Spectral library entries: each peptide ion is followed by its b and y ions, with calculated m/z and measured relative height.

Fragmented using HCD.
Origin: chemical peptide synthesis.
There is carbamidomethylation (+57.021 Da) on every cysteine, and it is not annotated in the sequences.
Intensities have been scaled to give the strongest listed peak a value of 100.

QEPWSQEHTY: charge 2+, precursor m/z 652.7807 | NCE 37
182.081	27	y1
258.108	60	b2
283.129	40	y2
355.161	10	b3
420.188	98	y3
524.230	24	y8(2+)
549.230	23	y4
628.273	53	b5
677.289	15	y5
764.321	100	y6
950.400	47	y7
1047.453	53	y8

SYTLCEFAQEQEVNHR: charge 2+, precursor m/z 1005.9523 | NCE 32
175.119	24	y1
251.103	35	b2
312.178	26	y2
352.150	56	b3
426.221	47	y3
465.234	5	b4
525.289	31	y4
625.265	4	b5
629.302	11	y10(2+)
654.332	21	y5
754.308	6	b6
773.839	23	y12(2+)
782.390	44	y6
830.381	22	y13(2+)
880.905	20	y14(2+)
901.376	5	b7
911.433	58	y7
1039.492	72	y8
1110.529	100	y9
1257.597	78	y10
1386.640	50	y11
1546.670	50	y12
1659.754	6	y13

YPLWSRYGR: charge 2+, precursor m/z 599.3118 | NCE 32
175.119	21	y1
232.140	4	y2
261.123	30	b2
276.156	1	y4(2+)
374.207	14	b3
395.204	10	y3
412.712	7	y6(2+)
469.254	11	y7(2+)
517.780	100	y8(2+)
551.305	3	y4
560.287	6	b4
638.337	10	y5
803.420	5	b6
824.416	15	y6
937.500	12	y7
966.483	1	b7
1023.505	10	b8
1034.553	3	y8

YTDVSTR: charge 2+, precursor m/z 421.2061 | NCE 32
175.119	13	y1
265.118	10	b2
363.199	24	y3
380.145	4	b3
462.267	51	y4
577.294	100	y5
678.342	63	y6

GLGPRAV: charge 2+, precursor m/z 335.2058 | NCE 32
118.086	1	y1
171.113	10	b2
221.642	5	y4(2+)
228.134	1	b3
250.153	1	y5(2+)
276.666	3	b6(2+)
345.224	5	y3
442.277	16	y4
481.288	2	b5
499.299	100	y5

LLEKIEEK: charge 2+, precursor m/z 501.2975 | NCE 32
147.113	20	y1
227.175	41	b2
276.155	26	y2
323.692	2	y5(2+)
356.218	7	b3
388.213	8	y6(2+)
405.198	15	y3
444.755	51	y7(2+)
484.313	7	b4
518.282	25	y4
597.397	6	b5
646.377	32	y5
726.440	11	b6
775.420	100	y6
855.482	5	b7
888.504	32	y7

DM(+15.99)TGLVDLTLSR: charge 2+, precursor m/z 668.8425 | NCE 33
175.119	13	y1
262.151	15	y2
263.070	62	b2
364.117	12	b3
375.235	13	y3
421.139	18	b4
476.283	29	y4
534.223	9	b5
589.367	63	y5
633.291	2	b6
704.394	90	y6
803.462	100	y7
916.546	31	y8
973.568	68	y9
1074.615	73	y10

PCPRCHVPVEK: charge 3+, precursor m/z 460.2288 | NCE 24
147.113	11	y1
258.091	22	b2
276.155	4	y2
404.671	15	b6(2+)
454.205	37	b7(2+)
472.277	26	y4
502.731	4	b8(2+)
552.266	7	b9(2+)
561.298	100	y9(2+)
616.787	19	b10(2+)
641.313	26	y10(2+)
808.334	4	b6
907.403	7	b7

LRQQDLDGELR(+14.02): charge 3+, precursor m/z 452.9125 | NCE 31
189.135	15	y1
263.658	4	b4(2+)
270.192	11	b2
302.219	40	y2
321.172	22	b5(2+)
398.251	9	b3
431.261	6	y3
488.283	62	y4
526.310	14	b4
528.259	6	b9(2+)
603.310	99	y5
622.323	4	y10(2+)
641.337	100	b5
716.394	11	y6
754.421	6	b6
831.421	5	y7
869.448	2	b7

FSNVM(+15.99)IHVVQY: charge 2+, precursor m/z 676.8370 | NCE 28
182.081	88	y1
235.108	57	b2
310.140	74	y2
349.151	45	b3
409.208	14	y3
423.202	17	b7(2+)
448.219	20	b4
472.737	29	b8(2+)
508.277	23	y4
522.271	26	b9(2+)
559.787	5	y9(2+)
586.300	37	b10(2+)
603.303	9	y10(2+)
645.336	49	y5
708.339	12	b6
758.420	18	y6
845.397	28	b7
905.455	68	y7
944.466	46	b8
1004.523	26	y8
1043.534	100	b9
1118.566	34	y9
1171.593	18	b10
1205.598	18	y10

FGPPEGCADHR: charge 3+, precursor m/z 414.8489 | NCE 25
156.593	4	y2(2+)
175.119	6	y1
205.097	22	b2
312.178	58	y2
358.151	4	y6(2+)
399.203	4	b4
422.672	4	y7(2+)
427.205	8	y3
471.198	100	y8(2+)
498.242	10	y4
519.725	100	y9(2+)
548.235	56	y10(2+)
658.273	4	y5
715.294	20	y6
844.337	10	y7
941.389	36	y8